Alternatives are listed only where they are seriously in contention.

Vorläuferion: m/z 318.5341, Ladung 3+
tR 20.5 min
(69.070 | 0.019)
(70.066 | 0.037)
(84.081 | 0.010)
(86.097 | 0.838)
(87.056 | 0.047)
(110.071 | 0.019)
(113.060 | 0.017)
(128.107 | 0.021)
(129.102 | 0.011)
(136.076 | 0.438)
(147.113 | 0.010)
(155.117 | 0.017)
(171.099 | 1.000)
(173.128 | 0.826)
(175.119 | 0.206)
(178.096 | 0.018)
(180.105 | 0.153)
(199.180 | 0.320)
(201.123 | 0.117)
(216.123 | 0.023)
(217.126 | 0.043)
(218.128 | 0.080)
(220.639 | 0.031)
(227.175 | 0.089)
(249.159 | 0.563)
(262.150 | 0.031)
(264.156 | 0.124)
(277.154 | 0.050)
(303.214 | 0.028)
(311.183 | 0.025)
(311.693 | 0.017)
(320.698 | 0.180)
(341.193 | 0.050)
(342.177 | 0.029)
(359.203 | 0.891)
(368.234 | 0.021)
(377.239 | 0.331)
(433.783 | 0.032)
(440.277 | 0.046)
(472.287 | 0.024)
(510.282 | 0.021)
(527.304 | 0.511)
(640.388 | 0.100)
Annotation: y1+ +R = 175.119, y2+ +K = 303.214, y3++ +H = 220.639, y4+ +S = 527.304, y4++ = 264.156, y5+ +I = 640.388, y5++ = 320.698, y6++ +L = 377.239, y7++ +L = 433.783, b2+ +SL = 201.123, y4-NH3+ = 510.282, y5-H2O++ = 311.693, y6-H2O++ = 368.234, a2+ = 173.128, int(LL-CO) = 199.180, int(LL) = 227.175, Imm-K-NH3 = 84.081, Imm-L/I = 86.097, Imm-H = 110.071
Candidates:
  SLLISHKR (prob. 99%)
PTMs: none
Chemical formula: C42H76N14O11
Precursor mass error: -1.4 ppm
Share of listed intensity explained: 51%
Cleavages seen: 7 of 7
Protein: Zinc finger protein 1 homolog (ZFP1, Q6P2D0)
Position in protein: 197-204
Species: Homo sapiens
Neutral mass: 952.580 Da

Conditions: Derived from Homo sapiens. Sample conditions: strain: HEK293T; material: cells; genotype: FLAG-KAP1 overexpression. Proteins were digested with trypsin. Which instrument and fragmentation? Q Exactive and HCD.